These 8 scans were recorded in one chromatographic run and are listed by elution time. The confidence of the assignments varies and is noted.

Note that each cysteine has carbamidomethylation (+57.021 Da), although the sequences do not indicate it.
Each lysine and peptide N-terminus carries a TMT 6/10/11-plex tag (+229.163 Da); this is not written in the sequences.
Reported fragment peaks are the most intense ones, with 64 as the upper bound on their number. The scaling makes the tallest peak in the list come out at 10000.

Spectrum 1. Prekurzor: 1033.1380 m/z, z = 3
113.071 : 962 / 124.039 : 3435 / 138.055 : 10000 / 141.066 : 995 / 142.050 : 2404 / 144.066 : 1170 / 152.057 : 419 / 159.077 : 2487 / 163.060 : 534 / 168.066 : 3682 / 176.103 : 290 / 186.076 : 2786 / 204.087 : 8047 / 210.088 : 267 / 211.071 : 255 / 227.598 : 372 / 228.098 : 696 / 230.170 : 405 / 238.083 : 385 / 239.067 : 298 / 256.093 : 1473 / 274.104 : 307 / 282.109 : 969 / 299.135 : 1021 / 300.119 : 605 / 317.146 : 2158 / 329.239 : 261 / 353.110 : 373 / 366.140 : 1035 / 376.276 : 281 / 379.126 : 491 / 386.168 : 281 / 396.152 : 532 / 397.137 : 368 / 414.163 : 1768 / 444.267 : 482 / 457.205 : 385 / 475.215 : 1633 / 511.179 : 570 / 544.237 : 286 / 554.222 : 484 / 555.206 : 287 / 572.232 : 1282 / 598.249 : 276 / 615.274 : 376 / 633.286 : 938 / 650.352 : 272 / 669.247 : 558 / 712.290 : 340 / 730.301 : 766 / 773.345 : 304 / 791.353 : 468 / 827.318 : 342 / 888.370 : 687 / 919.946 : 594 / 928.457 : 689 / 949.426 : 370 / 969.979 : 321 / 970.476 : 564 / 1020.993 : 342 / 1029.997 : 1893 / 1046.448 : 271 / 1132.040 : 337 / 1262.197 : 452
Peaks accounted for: 138.06 is HexNAc fragment oxonium; 204.09 is HexNAc oxonium; 168.07 is HexNAc-2H2O oxonium; 186.08 is HexNAc-H2O oxonium; 317.15 is internal TNT; 1030.00 is Y1 2+; 144.07 is HexNAc fragment oxonium; 366.14 is HexHexNAc oxonium; 299.14 is internal TNT-H2O; 928.46 is Y0 2+; 444.27 is b2; 230.17 is intact tag; 376.28 is y1; 650.35 is y3; 329.24 is b1
Peptide call: VDCTANTNTCNK plus an N-glycan near 1241 Da; its composition is open
Match confidence: highly likely

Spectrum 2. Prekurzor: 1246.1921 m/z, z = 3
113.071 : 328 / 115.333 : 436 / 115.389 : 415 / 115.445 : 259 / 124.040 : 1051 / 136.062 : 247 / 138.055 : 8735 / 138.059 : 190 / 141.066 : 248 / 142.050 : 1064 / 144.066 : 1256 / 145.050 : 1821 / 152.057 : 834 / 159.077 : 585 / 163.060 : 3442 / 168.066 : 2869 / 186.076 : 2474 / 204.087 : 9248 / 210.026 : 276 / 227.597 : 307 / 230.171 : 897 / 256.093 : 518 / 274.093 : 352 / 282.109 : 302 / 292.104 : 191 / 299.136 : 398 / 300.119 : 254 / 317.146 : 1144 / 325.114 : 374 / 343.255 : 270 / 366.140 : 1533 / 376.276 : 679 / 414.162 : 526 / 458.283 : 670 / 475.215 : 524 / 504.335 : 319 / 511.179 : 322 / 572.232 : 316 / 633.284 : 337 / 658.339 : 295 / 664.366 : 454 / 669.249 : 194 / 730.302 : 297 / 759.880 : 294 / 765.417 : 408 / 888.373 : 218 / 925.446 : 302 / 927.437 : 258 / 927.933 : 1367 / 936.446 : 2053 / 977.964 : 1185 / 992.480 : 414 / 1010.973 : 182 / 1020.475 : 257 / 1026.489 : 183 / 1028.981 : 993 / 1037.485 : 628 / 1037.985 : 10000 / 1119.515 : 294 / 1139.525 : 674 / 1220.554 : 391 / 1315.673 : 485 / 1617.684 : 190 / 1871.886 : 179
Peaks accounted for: 1037.99 is Y1 2+; 204.09 is HexNAc oxonium; 138.06 is HexNAc fragment oxonium; 168.07 is HexNAc-2H2O oxonium; 186.08 is HexNAc-H2O oxonium; 936.45 is Y0 2+; 366.14 is HexHexNAc oxonium; 144.07 is HexNAc fragment oxonium; 230.17 is intact tag; 376.28 is y1; 1139.53 is Y2 2+; 458.28 is b2; 664.37 is y3; 765.42 is y4; 1220.55 is Y3 2+; 504.34 is y2; 925.45 is y5; 343.26 is b1; 1026.49 is y6; 1871.89 is Y0
Peptide call: LDCNNTCTCQK plus an N-glycan near 1865 Da; its composition is open
Match confidence: highly likely

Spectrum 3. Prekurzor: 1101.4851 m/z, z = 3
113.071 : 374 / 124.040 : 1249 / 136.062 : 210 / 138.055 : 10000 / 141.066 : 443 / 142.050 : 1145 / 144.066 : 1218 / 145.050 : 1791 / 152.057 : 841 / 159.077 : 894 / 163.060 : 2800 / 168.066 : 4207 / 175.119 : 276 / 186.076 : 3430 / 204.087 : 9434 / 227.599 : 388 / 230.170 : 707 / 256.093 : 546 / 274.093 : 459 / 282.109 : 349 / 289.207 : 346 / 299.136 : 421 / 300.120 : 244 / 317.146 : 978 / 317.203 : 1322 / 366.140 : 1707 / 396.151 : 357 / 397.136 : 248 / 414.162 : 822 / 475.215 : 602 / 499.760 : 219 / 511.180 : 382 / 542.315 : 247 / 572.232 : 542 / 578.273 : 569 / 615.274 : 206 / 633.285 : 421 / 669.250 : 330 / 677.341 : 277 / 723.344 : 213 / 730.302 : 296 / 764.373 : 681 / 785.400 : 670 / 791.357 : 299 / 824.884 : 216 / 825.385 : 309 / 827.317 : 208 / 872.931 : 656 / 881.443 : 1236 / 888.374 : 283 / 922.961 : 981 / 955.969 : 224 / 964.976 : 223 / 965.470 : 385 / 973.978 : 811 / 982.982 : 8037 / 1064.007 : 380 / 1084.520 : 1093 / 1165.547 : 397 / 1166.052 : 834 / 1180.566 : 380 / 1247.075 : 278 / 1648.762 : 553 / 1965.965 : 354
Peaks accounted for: 138.06 is HexNAc fragment oxonium; 204.09 is HexNAc oxonium; 982.98 is Y1 2+; 168.07 is HexNAc-2H2O oxonium; 186.08 is HexNAc-H2O oxonium; 366.14 is HexHexNAc oxonium; 317.20 is b1; 144.07 is HexNAc fragment oxonium; 1084.52 is Y2 2+; 1166.05 is Y3 2+ iso1; 230.17 is intact tag; 764.37 is y7; 785.40 is b6; 578.27 is y5; 1165.55 is Y3 2+; 289.21 is a1; 677.34 is y6; 175.12 is y1; 542.32 is b4; 723.34 is y14 2+
Peptide call: SPGAQDNVSVSQGMR, glycosylated (about 1541 Da of glycan, composition uncertain)
Match confidence: highly likely

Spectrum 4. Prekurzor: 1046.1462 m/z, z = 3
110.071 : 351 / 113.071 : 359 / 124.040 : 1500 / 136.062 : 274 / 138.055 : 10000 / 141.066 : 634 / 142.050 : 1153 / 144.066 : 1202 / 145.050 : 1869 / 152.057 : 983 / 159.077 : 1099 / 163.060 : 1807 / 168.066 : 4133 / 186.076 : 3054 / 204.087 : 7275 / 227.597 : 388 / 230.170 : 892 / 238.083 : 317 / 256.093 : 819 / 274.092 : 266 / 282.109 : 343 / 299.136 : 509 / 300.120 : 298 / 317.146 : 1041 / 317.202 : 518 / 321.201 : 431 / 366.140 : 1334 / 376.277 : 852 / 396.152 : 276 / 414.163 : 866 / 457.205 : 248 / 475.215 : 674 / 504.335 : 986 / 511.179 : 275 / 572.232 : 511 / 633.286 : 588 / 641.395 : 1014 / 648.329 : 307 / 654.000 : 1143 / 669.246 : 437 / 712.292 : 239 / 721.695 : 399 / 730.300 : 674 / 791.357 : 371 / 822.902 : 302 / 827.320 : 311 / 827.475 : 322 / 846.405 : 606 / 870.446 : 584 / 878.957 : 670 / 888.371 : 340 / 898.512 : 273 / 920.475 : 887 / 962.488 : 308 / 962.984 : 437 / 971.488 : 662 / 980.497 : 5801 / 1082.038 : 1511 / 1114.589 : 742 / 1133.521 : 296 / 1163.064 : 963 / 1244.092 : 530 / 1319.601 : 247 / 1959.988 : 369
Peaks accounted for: 138.06 is HexNAc fragment oxonium; 204.09 is HexNAc oxonium; 980.50 is Y1 2+; 168.07 is HexNAc-2H2O oxonium; 186.08 is HexNAc-H2O oxonium; 1082.04 is Y2 2+; 366.14 is HexHexNAc oxonium; 144.07 is HexNAc fragment oxonium; 654.00 is Y1 3+; 641.40 is y3; 504.34 is y2; 1163.06 is Y3 2+; 230.17 is intact tag; 414.16 is internal PNDS; 376.28 is y1; 1114.59 is y7; 878.96 is Y0 2+; 1244.09 is Y4 2+; 317.20 is b1; 321.20 is y3 2+; 721.70 is Y2 3+; 1959.99 is Y1; 110.07 is Imm-H; 827.48 is y4; 898.51 is y5
Peptide call: SPNDSEAWHQK, glycosylated (about 1379 Da of glycan, composition uncertain), taking the precursor as the M+1 isotope peak
Match confidence: highly likely

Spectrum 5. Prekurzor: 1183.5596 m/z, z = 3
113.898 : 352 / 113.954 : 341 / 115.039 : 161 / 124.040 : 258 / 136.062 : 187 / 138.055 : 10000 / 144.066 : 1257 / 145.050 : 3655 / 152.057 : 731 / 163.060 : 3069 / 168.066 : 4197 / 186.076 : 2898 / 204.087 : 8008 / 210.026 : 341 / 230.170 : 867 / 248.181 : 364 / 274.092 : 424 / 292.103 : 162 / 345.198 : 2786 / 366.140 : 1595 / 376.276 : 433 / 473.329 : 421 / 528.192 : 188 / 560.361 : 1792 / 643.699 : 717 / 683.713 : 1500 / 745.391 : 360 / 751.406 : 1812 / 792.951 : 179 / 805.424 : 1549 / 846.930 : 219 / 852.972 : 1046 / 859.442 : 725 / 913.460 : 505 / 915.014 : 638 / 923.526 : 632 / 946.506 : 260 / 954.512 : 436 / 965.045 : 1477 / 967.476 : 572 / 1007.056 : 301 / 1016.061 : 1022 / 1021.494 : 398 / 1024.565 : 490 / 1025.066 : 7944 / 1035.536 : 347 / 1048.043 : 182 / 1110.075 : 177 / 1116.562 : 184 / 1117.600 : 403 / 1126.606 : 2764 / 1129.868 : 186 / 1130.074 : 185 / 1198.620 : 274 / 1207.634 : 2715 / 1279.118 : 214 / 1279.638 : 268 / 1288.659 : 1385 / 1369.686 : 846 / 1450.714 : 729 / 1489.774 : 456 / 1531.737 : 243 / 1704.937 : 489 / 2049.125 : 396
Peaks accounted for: none
Peptide call: none found

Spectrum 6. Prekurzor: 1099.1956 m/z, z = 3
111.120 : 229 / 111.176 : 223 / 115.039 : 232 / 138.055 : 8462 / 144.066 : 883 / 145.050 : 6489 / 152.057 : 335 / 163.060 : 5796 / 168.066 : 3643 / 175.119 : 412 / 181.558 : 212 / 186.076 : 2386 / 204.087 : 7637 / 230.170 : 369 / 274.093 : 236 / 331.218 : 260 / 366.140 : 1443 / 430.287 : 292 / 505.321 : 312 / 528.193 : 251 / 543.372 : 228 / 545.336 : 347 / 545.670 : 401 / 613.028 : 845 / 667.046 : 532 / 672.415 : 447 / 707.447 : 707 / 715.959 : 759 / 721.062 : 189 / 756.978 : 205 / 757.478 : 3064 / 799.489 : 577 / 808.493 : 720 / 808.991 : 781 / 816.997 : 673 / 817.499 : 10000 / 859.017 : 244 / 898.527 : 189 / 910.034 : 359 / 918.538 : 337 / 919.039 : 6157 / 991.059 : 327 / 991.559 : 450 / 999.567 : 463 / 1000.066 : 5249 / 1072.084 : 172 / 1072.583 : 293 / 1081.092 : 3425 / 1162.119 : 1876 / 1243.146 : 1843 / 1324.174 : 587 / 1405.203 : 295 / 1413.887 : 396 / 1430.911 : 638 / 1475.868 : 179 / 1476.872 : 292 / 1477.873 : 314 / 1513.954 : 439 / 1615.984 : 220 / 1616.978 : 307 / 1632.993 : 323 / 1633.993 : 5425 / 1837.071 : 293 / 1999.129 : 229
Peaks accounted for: 817.50 is Y1 2+; 138.06 is HexNAc fragment oxonium; 204.09 is HexNAc oxonium; 919.04 is Y2 2+; 1633.99 is Y1; 1000.07 is Y3 2+; 168.07 is HexNAc-2H2O oxonium; 1081.09 is Y4 2+; 186.08 is HexNAc-H2O oxonium; 1162.12 is Y5 2+; 366.14 is HexHexNAc oxonium; 144.07 is HexNAc fragment oxonium; 613.03 is Y2 3+; 715.96 is Y0 2+; 1430.91 is Y0; 667.05 is Y3 3+; 672.42 is b4; 175.12 is y1; 545.67 is Y1 3+ iso1; 230.17 is intact tag; 545.34 is Y1 3+; 1837.07 is Y2; 430.29 is b2; 331.22 is b1; 528.19 is Hex2HexNAc oxonium; 1999.13 is Y3; 543.37 is b3; 721.06 is Y4 3+
Peptide call: TVIELKNR with an N-glycan of about 1865 Da, composition not settled
Match confidence: highly likely

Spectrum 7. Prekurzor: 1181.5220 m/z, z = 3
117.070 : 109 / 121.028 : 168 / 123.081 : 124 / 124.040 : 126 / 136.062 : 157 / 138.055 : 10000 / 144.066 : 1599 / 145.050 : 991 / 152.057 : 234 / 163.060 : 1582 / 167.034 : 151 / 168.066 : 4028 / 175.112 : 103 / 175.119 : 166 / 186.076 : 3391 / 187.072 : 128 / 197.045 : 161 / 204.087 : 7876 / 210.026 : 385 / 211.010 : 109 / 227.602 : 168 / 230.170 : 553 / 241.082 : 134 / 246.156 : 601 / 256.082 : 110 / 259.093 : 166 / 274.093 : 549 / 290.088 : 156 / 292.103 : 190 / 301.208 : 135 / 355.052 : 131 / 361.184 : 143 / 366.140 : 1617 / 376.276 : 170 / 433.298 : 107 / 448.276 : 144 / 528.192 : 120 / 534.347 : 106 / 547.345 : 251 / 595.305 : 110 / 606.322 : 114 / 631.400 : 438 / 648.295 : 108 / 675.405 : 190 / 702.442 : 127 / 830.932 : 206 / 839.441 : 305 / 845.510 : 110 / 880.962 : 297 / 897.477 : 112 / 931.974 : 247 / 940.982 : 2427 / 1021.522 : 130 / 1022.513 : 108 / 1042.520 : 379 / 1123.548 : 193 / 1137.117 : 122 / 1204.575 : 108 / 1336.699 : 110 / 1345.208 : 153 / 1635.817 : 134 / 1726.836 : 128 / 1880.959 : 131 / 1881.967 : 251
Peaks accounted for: 138.06 is HexNAc fragment oxonium; 204.09 is HexNAc oxonium; 168.07 is HexNAc-2H2O oxonium; 186.08 is HexNAc-H2O oxonium; 940.98 is Y1 2+; 366.14 is HexHexNAc oxonium; 144.07 is HexNAc fragment oxonium; 246.16 is y2; 230.17 is intact tag; 1042.52 is Y2 2+; 839.44 is Y0 2+; 1881.97 is Y1 iso1; 547.35 is b3; 1123.55 is Y3 2+; 675.41 is b4; 175.12 is y1; 448.28 is b2; 361.18 is y3; 301.21 is b1; 1880.96 is Y1; 187.07 is internal AD; 528.19 is Hex2HexNAc oxonium; 845.51 is b6; 648.30 is y6; 1204.58 is Y4 2+
Peptide call: AFVQGLNATADDAR carrying about 1865 Da of N-glycan of unsettled composition
Match confidence: highly likely

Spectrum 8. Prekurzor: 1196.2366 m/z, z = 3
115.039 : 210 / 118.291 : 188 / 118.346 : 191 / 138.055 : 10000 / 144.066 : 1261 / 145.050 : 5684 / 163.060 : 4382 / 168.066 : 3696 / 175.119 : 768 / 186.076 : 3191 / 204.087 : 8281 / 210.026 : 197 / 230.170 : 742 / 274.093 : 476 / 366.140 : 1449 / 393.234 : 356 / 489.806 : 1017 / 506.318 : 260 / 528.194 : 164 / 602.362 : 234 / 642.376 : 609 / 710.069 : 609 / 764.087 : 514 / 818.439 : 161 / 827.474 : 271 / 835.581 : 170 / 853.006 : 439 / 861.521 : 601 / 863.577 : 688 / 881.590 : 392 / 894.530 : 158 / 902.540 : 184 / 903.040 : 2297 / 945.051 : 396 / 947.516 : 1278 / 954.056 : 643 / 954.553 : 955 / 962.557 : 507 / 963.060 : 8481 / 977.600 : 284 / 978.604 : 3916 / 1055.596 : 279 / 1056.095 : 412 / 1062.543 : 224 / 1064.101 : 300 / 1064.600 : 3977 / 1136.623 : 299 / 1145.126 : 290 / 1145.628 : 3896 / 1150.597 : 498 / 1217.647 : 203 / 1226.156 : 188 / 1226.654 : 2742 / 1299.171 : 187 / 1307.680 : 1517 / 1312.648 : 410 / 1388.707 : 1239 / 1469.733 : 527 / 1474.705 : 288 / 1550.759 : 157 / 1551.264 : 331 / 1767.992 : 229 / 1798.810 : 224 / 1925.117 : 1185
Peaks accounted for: 138.06 is HexNAc fragment oxonium; 204.09 is HexNAc oxonium; 168.07 is HexNAc-2H2O oxonium; 186.08 is HexNAc-H2O oxonium; 366.14 is HexHexNAc oxonium; 144.07 is HexNAc fragment oxonium; 175.12 is y1; 230.17 is intact tag; 863.58 is b3; 393.23 is b1; 1064.10 is Y2 2+; 1145.13 is Y3 2+; 506.32 is b2; 1226.16 is Y4 2+; 835.58 is a3; 528.19 is Hex2HexNAc oxonium
Peptide call: YLKNGNATLLR, glycosylated (about 1865 Da of glycan, composition uncertain), taking the precursor as the M+1 isotope peak
Match confidence: highly likely

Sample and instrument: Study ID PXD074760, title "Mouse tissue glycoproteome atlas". The sample was prepared from Mus musculus. Proteolytic enzyme: trypsin. Instrument: Orbitrap Exploris 240 (fragmentation by HCD).